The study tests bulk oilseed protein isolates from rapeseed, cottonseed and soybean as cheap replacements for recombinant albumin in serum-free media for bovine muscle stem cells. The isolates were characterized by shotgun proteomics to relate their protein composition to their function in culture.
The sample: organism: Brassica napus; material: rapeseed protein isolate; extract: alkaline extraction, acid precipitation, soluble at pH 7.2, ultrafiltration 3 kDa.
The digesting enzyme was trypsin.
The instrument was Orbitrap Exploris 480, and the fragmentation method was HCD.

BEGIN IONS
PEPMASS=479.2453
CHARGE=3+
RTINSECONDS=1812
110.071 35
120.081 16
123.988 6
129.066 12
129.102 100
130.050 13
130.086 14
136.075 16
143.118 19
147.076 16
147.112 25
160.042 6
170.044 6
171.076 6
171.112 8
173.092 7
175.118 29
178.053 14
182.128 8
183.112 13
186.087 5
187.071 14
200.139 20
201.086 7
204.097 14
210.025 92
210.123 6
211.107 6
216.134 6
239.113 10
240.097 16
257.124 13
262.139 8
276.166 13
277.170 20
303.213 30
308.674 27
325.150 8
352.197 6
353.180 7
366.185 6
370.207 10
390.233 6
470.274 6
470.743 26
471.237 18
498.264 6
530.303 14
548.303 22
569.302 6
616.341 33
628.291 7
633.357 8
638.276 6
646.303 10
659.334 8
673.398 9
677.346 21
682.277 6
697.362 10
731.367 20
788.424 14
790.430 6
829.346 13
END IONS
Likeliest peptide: SKAEETLESAKDK [0.90]
PTMs: none; Monoisotopic mass: 1434.7202 Da; Mass error: -4.3 ppm; Bonds covered: 7 of 12; Observed mass: 1434.714 Da; Order not shown by the fragments: S1-K2, A3-T6, S9-A10
Assignments:
147.112  y1 +K
262.139  y2 +D
390.233  y3 +K
548.303  y5 +SA
677.346  y6 +E
790.430  y7 +L
216.134  b2 +SK
646.303  b6
129.102  y1-H2O
130.086  y1-NH3
659.334  y6-H2O
628.291  b6-H2O